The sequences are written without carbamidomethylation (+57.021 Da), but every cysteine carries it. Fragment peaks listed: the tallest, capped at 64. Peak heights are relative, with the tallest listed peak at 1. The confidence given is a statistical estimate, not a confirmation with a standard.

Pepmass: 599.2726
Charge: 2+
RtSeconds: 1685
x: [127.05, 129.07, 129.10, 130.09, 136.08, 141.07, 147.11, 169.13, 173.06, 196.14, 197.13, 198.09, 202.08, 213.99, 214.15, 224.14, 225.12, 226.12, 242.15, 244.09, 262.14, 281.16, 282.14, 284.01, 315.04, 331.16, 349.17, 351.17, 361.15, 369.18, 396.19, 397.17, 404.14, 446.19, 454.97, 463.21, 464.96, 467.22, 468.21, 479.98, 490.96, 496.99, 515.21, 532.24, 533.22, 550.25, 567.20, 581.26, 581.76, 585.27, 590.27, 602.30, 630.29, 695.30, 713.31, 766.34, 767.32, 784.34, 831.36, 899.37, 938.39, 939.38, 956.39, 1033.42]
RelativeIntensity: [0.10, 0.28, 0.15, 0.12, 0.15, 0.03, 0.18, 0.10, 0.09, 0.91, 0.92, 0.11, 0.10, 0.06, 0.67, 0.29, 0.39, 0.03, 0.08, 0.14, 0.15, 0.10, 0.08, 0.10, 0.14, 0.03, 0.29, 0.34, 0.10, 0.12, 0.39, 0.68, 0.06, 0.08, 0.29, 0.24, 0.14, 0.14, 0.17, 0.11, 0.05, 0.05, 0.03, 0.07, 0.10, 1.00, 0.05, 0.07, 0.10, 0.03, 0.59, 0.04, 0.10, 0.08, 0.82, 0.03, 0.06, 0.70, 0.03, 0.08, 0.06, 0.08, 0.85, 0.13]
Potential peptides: {"QIGDAYSNSDK": "99%"}
PTMs: none | Mass error: -0.2 ppm | Backbone bonds with an ion: 9 of 10 | Precursor neutral mass: 1196.531 Da
Ion assignments:
147.11: y(1)
262.14: y(2)
349.17: y(3)
463.21: y(4)
550.25: y(5)
713.31: y(6)
784.34: y(7)
899.37: y(8)
956.39: y(9)
242.15: b(2)
129.10: y(1)-H2O
130.09: y(1)-NH3
331.16: y(3)-H2O
446.19: y(4)-NH3
532.24: y(5)-H2O
533.22: y(5)-NH3
695.30: y(6)-H2O
766.34: y(7)-H2O
767.32: y(7)-NH3
938.39: y(9)-H2O
939.38: y(9)-NH3
224.14: b(2)-H2O
225.12: b(2)-NH3
281.16: b(3)-H2O
282.14: b(3)-NH3
396.19: b(4)-H2O
397.17: b(4)-NH3
467.22: b(5)-H2O
468.21: b(5)-NH3
630.29: b(6)-H2O
831.36: b(8)-H2O
1033.42: b(10)-H2O
214.15: a(2)
590.27: precursor-H2O²⁺
173.06: internal GD
202.08: internal SN
244.09: internal GDA
404.14: internal SNSD
136.08: immonium Y

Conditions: Source organism: Homo sapiens. The fragmentation method was HCD.